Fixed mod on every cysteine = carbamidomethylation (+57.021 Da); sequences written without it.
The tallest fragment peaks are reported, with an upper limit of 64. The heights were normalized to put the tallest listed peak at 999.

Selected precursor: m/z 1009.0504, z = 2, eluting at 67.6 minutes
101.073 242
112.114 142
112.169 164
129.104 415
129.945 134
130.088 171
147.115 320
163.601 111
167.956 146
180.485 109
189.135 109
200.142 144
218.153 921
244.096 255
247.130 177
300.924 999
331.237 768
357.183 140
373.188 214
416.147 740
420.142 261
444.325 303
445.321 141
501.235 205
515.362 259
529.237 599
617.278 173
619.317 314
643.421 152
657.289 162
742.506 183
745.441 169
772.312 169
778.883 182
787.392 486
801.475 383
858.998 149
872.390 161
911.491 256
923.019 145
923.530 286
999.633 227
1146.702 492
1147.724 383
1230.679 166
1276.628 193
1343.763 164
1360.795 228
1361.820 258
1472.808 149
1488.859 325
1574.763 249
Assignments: 147.12 is y1, 218.15 is y2, 331.24 is y3, 444.33 is y4, 515.36 is y5, 643.42 is y6, 999.63 is y9, 1146.70 is y10, 1360.80 is y12, 1488.86 is y13, 801.48 is y14++, 859.00 is y15++, 923.02 is y16++, 416.15 is b4, 529.24 is b5, 657.29 is b6, 772.31 is b7, 787.39 is b14++, 129.10 is y1-H2O, 130.09 is y1-NH3, 200.14 is y2-H2O, 1343.76 is y12-NH3, 778.88 is b14-NH3++, 501.24 is a5, 244.10 is int. DQ, 357.18 is int. QDI, 101.07 is imm(Q)
What it could be:
1) GDQDIQDVFKEVQAIIAK (0.99)
PTMs: none; Precursor mass error: +16.6 ppm; Intensity explained: 61%; Backbone bonds with an ion: 14 of 17; Species: Carnobacterium maltaromaticum; Neutral mass: 2016.086 Da; Stretches of unproven order: G1-D2, K10-V12

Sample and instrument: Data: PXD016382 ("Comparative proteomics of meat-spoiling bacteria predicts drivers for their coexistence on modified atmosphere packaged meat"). Sample details: material: bacterial cells; medium: meat simulation medium; time: exponential growth phase. The protease used was trypsin. For these measurements the instrument was Q Exactive HF-X and fragmentation was done by HCD.